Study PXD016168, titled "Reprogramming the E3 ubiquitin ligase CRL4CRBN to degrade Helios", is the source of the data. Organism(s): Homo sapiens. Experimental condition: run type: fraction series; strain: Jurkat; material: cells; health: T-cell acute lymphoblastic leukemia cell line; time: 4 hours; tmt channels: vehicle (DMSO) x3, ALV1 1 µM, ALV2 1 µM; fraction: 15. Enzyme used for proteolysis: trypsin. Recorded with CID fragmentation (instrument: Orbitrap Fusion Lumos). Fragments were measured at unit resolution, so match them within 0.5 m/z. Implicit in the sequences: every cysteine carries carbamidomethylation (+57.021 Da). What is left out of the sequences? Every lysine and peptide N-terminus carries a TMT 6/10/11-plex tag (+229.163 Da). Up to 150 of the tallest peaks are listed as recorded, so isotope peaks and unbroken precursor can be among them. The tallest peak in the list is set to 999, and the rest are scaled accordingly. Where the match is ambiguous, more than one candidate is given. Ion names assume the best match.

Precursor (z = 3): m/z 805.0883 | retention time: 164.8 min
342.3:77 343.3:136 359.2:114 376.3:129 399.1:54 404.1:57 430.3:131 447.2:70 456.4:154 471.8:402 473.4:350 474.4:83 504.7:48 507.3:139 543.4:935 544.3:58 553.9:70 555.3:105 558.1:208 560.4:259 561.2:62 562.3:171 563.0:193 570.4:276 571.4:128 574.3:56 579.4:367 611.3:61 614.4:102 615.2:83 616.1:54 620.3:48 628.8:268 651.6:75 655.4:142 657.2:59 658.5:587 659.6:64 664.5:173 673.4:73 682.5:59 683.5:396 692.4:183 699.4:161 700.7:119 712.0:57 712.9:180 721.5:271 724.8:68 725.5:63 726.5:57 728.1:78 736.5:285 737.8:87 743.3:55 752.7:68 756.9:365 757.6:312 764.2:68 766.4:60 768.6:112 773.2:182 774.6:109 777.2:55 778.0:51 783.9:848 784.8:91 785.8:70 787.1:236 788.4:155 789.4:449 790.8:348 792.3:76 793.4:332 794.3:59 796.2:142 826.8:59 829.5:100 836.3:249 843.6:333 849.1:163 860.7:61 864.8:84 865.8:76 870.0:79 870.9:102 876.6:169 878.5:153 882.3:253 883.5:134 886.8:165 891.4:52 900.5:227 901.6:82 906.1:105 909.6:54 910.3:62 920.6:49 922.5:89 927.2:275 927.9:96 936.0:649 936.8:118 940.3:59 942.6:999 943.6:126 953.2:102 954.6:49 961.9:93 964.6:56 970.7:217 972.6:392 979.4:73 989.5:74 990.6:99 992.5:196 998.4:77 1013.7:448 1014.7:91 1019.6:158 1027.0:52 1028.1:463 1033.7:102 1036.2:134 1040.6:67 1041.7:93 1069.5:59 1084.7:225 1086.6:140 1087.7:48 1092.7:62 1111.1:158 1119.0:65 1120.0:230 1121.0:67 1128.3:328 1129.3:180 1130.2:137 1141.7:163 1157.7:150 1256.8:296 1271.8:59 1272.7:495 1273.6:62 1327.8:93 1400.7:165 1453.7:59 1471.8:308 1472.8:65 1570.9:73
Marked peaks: 359.2 [y3], 430.3 [y4], 543.4 [y5], 658.5 [y6], 942.6 [y8], 471.8 [y8²⁺], 1013.7 [y9], 507.3 [y9²⁺], 1141.7 [y10], 1256.8 [y11], 628.8 [y11²⁺], 1327.8 [y12], 664.5 [y12²⁺], 721.5 [y13²⁺], 1570.9 [y14], 922.5 [y16²⁺], 1036.2 [y18²⁺], 343.3 [b1], 456.4 [b2], 570.4 [b3], 683.5 [b4], 843.6 [b5], 972.6 [b6], 1086.6 [b7], 1157.7 [b8], 579.4 [b8²⁺], 1272.7 [b9], 1400.7 [b10], 1471.8 [b11], 736.5 [b11²⁺], 878.5 [b13²⁺], 936.0 [b14²⁺], 992.5 [b15²⁺], 1028.1 [b16²⁺], 1084.7 [b17²⁺], 954.6 [b6-H2O], 927.2 [b14-H2O²⁺], 1111.1 [b18-H2O²⁺], 544.3 [y5 M+1], 659.6 [y6 M+1], 943.6 [y8 M+1], 1014.7 [y9 M+1], 1087.7 [b7 M+1], 1273.6 [b9 M+1], 1472.8 [b11 M+1]
Proposed sequence: IINLCENADQAHFDLALAR
Posterior probability: 99%
Chemical formula: C102[13C]4H170N29[15N]O32S | Theoretical neutral mass: 2412.2423 Da | Mass error: +0.3 ppm | Matched intensity: 47% | Cleavages seen: 16 of 18 | Precursor neutral mass: 2412.243 Da